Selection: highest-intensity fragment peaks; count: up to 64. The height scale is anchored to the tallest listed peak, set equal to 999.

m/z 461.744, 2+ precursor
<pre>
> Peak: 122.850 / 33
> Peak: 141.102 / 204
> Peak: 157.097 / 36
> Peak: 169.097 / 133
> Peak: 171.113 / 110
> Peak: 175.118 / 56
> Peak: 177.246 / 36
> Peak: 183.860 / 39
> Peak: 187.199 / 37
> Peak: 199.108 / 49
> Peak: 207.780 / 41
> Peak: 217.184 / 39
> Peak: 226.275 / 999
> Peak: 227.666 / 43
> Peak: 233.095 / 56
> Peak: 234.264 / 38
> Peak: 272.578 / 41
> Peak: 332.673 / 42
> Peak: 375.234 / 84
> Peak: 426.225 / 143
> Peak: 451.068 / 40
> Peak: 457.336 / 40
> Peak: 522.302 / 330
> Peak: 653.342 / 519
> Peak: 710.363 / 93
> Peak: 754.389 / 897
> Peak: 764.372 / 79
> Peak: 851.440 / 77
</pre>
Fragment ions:
y1	175.118
y3	375.234
y4	522.302
y5	653.342
y6	754.389
y7	851.440
y7++	426.225
b2	169.097
a2	141.102
internal PT-CO	171.113
internal PT	199.108
internal TM	233.095
Peptide candidates:
1. APTMFTVR - near certain, 99%
Formula: C41H67N11O11S | Calculated monoisotopic mass: 921.4742 Da | Bonds covered: 6 of 7 | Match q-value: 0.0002 | Protein's organism: Chlamydomonas reinhardtii | Measured neutral mass: 921.473 Da | Residues whose order the peaks leave open: T6-V7

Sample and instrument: Species in the dataset: Synechocystis sp. PCC 6803 and Chlamydomonas reinhardtii. Sample details: extract: co-immunoprecipitation eluate, in-gel trypsin digest. Proteolysis was carried out with trypsin. Precursors were fragmented using HCD.